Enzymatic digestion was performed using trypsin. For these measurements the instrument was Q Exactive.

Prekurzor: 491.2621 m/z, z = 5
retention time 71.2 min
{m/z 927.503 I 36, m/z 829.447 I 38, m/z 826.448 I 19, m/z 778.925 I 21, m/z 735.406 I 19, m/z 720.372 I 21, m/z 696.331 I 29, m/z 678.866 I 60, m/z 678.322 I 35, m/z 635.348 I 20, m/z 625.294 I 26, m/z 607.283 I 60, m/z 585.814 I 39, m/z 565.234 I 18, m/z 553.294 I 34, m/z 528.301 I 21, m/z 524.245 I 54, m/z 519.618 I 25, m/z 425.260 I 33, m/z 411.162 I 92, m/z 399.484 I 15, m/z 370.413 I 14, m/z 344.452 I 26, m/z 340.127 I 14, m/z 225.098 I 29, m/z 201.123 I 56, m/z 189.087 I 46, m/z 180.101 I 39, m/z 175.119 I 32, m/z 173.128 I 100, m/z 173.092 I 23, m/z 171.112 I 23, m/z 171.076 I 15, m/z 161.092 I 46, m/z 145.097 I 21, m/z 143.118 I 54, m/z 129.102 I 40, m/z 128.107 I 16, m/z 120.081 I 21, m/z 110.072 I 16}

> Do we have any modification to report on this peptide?
The answer is no.

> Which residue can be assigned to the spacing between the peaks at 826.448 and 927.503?
The gap amounts to 101.055; the matching residue is threonine (T) at residue mass 101.048.

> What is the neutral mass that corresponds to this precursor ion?
Applying (m/z − 1.00728) × 5 yields 2451.274 Da.

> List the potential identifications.
SHDALTAVTSLSVDKTSGEKHLR, 99%

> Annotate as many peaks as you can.
- immonium H, 110.072
- internal-AV-CO, 143.118
- internal-TA-CO, 145.097
- internal-TS-CO, 161.092
- internal-TS-H2O, 171.076
- internal-AV, 171.112
- internal-TA, 173.092
- internal-VT-CO, 173.128
- y1, 175.119
- internal-TS, 189.087
- internal-VT, 201.123
- b2, 225.098
- b3, 340.127
- b4, 411.162
- y3, 425.260
- y14+++, 519.618
- b5, 524.245
- y9++, 528.301
- y10++, 585.814
- b6-H2O, 607.283
- b6, 625.294
- y11++, 635.348
- b7-H2O, 678.322
- y12++, 678.866
- b7, 696.331
- y13++, 735.406
- y14++, 778.925
- y7, 826.448
- y15++, 829.447
- y8, 927.503